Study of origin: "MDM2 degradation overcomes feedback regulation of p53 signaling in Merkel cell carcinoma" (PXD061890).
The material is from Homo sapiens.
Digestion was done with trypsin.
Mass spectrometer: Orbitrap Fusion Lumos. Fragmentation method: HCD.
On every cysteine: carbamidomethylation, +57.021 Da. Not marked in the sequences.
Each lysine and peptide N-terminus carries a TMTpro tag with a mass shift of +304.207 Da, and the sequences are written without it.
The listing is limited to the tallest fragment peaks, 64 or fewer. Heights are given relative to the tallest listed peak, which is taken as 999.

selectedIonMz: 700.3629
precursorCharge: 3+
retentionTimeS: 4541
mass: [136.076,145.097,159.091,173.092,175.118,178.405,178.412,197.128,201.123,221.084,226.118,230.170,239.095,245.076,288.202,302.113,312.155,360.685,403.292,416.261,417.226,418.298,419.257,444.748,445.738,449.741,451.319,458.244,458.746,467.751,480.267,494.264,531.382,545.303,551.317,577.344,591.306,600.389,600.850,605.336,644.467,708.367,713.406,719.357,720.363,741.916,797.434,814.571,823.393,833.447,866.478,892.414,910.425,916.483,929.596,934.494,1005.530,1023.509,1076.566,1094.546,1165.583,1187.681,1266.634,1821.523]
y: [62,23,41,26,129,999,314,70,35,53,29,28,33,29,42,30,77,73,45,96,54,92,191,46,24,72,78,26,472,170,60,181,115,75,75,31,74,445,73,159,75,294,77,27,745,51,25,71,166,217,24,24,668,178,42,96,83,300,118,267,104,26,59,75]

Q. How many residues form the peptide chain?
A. A total of 15 residues.

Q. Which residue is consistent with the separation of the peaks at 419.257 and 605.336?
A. The difference is 186.079, which corresponds to tryptophan (W), residue mass 186.079.

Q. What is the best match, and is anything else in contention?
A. NWDLTAALSDYEQLR - high, 99%

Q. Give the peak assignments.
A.
136.08 Y immonium
145.10 internal-TA-CO
159.09 W immonium
173.09 internal-TA
175.12 y1
201.12 internal-LS
288.20 y2
302.11 internal-WD
416.26 y3
419.26 b1
545.30 y4
577.34 a2
605.34 b2
708.37 y5
720.36 b3
823.39 y6
833.45 b4
892.41 y7-H2O
910.43 y7
916.48 b5-H2O
934.49 b5
1005.53 b6
1023.51 y8
1076.57 b7
1094.55 y9
1165.58 y10
1266.63 y11

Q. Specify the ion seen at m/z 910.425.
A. m/z 910.425 is identified as y7, representing the last 7 residues (SDYEQLR), charge 1+.

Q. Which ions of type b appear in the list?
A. b1, b2, b3, b4, b5, b6 and b7.

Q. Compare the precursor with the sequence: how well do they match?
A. A theoretical m/z of 700.3625 puts the error at +0.6 ppm.